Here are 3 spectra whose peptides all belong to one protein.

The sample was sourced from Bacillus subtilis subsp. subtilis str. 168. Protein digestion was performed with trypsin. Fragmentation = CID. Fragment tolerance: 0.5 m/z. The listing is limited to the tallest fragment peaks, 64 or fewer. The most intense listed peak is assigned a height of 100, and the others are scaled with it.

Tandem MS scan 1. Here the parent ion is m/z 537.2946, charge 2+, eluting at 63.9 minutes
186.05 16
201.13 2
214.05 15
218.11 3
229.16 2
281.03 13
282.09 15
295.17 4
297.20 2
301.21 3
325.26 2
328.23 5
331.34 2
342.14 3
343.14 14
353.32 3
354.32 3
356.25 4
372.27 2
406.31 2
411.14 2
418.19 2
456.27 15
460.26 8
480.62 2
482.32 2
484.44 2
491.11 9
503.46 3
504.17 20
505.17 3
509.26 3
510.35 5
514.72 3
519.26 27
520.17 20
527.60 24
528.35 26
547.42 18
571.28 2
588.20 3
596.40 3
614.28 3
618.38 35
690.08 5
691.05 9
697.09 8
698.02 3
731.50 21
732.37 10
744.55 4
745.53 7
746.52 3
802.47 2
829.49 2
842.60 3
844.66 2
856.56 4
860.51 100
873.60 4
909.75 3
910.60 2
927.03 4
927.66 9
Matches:
1. (cam)-GVELASELAK, 85%
2. another sequence or form, 15%
Peak assignments: 186.05 is a2, 201.13 is y2-NH3, 214.05 is b2, 218.11 is y2, 325.26 is b3-H2O, 331.34 is y3, 343.14 is b3, 456.27 is b4, 460.26 is y4, 509.26 is b5-H2O, 528.35 is parent-H2O^2, 547.42 is y5, 596.40 is b6-H2O, 614.28 is b6, 618.38 is y6, 731.50 is y7, 732.37 is y7 M+1, 856.56 is b8, 860.51 is y8, 927.66 is b9

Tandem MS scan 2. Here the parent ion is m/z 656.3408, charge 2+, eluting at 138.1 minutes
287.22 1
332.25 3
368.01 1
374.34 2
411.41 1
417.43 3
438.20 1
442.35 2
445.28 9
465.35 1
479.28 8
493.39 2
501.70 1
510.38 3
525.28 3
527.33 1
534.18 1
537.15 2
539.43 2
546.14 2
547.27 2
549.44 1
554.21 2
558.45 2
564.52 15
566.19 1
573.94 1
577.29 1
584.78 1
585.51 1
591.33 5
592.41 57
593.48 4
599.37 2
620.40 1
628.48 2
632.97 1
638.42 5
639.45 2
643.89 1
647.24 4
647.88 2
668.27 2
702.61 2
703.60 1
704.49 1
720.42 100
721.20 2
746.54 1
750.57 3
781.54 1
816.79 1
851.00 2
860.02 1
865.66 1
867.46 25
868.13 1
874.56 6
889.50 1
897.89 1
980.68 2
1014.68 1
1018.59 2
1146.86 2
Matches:
1. IAFLFPGQGSQF, 98%
Peak assignments: 332.25 is b3, 417.43 is a4, 445.28 is b4, 564.52 is a5, 592.41 is b5, 593.48 is b5 M+1, 720.42 is y7, 867.46 is y8, 874.56 is b8

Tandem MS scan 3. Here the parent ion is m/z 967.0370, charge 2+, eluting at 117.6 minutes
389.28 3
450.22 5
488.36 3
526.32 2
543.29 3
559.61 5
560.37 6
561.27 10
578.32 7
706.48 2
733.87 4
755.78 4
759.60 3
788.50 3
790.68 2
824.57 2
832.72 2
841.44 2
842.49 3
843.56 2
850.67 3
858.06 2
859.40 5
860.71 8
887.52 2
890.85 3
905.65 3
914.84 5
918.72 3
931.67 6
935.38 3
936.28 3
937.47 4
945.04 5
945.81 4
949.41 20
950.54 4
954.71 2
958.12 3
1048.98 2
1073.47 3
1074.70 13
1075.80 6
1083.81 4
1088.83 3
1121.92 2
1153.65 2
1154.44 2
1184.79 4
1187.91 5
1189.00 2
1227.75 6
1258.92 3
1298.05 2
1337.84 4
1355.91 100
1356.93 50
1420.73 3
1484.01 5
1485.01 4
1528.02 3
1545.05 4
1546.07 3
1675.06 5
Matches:
1. TYNAQPALLTTSIAVLEK, 99%
Peak assignments: 389.28 is y3, 450.22 is b4, 488.36 is y4, 559.61 is y5, 560.37 is b5-H2O, 561.27 is b5-NH3, 578.32 is b5, 759.60 is y7, 841.44 is b8-H2O, 859.40 is b8, 860.71 is y8, 954.71 is b9-H2O, 958.12 is parent-H2O^2, 1074.70 is y10, 1075.80 is y10 M+1, 1187.91 is y11, 1189.00 is y11 M+1, 1258.92 is y12, 1337.84 is y13-H2O, 1355.91 is y13, 1356.93 is y13 M+1, 1484.01 is y14, 1485.01 is y14 M+1, 1528.02 is b15-NH3, 1545.05 is b15, 1546.07 is b15 M+1

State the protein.
Malonyl CoA-acyl carrier protein transacylase (fabD, P71019).

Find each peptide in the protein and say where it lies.
IAFLFPGQGSQF (4-15), TYNAQPALLTTSIAVLEK (59-76), GVELASELAK (175-184).

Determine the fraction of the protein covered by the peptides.
Coverage = 40/317 residues = 13%.